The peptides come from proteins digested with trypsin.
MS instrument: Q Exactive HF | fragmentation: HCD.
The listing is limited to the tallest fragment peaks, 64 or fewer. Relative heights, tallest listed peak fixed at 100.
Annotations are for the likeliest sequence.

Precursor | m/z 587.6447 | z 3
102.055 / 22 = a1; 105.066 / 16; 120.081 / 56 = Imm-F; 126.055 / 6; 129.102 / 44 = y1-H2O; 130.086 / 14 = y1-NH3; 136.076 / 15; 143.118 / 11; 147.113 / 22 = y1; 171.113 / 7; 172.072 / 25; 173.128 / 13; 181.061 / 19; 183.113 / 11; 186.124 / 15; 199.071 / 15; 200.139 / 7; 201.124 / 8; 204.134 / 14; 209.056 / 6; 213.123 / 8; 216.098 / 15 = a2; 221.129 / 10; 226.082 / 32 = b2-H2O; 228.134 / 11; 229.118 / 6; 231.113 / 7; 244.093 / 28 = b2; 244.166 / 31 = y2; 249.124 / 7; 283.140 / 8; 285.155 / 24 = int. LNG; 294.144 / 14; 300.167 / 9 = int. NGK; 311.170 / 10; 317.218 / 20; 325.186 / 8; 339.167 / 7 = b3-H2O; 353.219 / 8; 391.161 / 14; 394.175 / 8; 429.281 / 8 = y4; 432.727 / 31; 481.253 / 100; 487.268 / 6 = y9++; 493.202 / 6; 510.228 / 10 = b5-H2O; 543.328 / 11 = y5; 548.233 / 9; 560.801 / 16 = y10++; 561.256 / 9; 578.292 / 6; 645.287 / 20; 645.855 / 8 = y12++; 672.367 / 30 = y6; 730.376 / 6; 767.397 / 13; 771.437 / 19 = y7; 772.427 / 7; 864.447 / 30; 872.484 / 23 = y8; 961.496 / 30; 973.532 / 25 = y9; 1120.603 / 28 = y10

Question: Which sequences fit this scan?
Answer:
1. ENLNGIFTTVENGKPK	99%

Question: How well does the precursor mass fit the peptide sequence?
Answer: The m/z should be 587.6441 in theory, so the error is +1.0 ppm.

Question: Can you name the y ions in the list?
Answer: y1, y2, y4, y5, y6, y7, y8, y9, y10 and y12.